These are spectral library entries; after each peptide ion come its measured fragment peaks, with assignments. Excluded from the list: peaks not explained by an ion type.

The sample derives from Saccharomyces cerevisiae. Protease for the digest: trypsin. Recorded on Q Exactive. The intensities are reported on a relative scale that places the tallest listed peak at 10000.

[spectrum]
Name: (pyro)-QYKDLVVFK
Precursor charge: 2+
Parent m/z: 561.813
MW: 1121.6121
ProductMz    rel. int.    ion
84.045       1414         a1
84.081       5791         imm. K-NH3
86.097       10000        imm. L/I
101.071      396          imm. Q
120.081      5337         imm. F
129.102      8286         y1-H2O
130.086      2198         y1-NH3
136.075      3787         imm. Y
147.112      4233         y1
185.164      359          int(LV-CO)
201.123      475          int(DL-CO)
213.159      413          int(LV)
229.117      488          int(DL)
247.106      485          a2
294.180      3159         y2
393.249      1298         y3
424.766      316          y7++
492.317      306          y4
518.223      1561         b4
605.398      372          y5
631.304      2688         b5
702.380      470          a6
720.424      1036         y6
730.378      1888         b6
Match confidence: very strong